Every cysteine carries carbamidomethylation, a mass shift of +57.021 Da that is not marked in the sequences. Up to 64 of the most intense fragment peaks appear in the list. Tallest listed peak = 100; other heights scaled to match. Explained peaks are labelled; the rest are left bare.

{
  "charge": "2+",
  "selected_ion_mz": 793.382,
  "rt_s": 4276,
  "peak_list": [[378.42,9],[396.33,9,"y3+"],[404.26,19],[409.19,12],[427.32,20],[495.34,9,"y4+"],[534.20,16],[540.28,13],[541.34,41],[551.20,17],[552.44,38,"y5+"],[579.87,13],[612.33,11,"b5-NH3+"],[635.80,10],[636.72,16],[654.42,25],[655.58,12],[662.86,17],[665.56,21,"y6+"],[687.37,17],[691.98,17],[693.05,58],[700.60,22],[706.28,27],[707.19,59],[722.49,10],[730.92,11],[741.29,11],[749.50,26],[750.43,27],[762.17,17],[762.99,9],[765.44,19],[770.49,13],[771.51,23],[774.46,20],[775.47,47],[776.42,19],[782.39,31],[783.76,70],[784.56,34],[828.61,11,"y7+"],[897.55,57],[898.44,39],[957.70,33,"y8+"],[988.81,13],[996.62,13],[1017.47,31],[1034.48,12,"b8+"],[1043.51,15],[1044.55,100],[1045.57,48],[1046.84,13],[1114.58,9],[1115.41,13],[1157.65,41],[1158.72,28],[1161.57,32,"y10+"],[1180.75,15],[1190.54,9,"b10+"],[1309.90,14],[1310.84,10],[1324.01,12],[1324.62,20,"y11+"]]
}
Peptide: FNYGFEYLGVQDK[+6.0201]
Assignment confidence: 0.99
Next best: nothing close
Calculated monoisotopic mass: 1584.7556 Da; Protein's organism: Mus musculus; Stretches of unproven order: F1-N2, G4-F5, Q11-K13

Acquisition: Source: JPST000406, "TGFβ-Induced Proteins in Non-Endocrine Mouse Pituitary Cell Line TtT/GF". This one is from Mus musculus. Experimental condition: strain: TtT/GF; material: cultured cells; silac mix: vehicle (light) and TGFβ (heavy); fraction: fraction 4. The proteins were cleaved with trypsin. Mass spectrometer used: LTQ Orbitrap. The fragment scans are low resolution (about ±0.5 m/z).